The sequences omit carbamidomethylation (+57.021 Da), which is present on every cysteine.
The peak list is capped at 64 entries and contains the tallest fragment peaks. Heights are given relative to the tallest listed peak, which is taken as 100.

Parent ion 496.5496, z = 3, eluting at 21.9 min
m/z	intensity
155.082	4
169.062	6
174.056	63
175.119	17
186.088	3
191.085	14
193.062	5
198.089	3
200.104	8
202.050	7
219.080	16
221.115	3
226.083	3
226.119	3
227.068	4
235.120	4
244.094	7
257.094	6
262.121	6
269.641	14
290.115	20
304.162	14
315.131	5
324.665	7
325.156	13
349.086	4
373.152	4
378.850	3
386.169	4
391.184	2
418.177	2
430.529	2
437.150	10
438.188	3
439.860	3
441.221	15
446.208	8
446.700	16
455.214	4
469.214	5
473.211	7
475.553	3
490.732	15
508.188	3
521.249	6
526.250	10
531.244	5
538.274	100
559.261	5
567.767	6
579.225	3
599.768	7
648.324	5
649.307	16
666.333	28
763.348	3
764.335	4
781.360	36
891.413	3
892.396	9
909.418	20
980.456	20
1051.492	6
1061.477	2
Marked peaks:
175.119  y1 +R
304.162  y2 +E
441.221  y3 +H
221.115  y3^2
538.274  y4 +P
269.641  y4^2
666.333  y5 +Q
781.360  y6 +D
391.184  y6^2
909.418  y7 +Q
455.214  y7^2
980.456  y8 +A
490.732  y8^2
1051.492  y9 +A
526.250  y9^2
599.768  y10^2 +M[+15.9949]
290.115  b2 +AW[+31.9898]
437.150  b3 +M[+15.9949]
508.188  b4 +A
579.225  b5 +A
521.249  y4-17
648.324  y5-18
649.307  y5-17
324.665  y5-18^2
325.156  y5-17^2
763.348  y6-18
764.335  y6-17
891.413  y7-18
892.396  y7-17
446.208  y7-18^2
446.700  y7-17^2
567.767  y10-64^2
373.152  b3-64
262.121  a2
191.085  M[+15.9949]A-28 internal
200.104  AQ internal
219.080  M[+15.9949]A internal
226.119  QP internal
235.120  PH internal
244.094  QD internal
315.131  AQD internal
386.169  AAQD internal
418.177  M[+15.9949]AAQ internal
Suggested sequence: AW[+31.9898]M[+15.9949]AAQDQPHER
Match probability: 90%
Alternative assignments: n/a
Modifications: dioxidation on W2 and oxidation on M3; Monoisotopic mass: 1486.6259 Da; Precursor mass error: +0.7 ppm; Explained intensity: 78%; Bonds covered: 10 of 11; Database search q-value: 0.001; From protein: Photosystem II D2 protein (psbD, P06007); Location: 327-338; Species: Chlamydomonas reinhardtii; Precursor neutral mass: 1486.627 Da; Stretches of unproven order: A1-W2

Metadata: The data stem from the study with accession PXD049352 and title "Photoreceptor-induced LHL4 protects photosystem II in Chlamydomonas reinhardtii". Organism: Chlamydomonas reinhardtii. The protease here was trypsin. Note that the instrument was Orbitrap Exploris 480.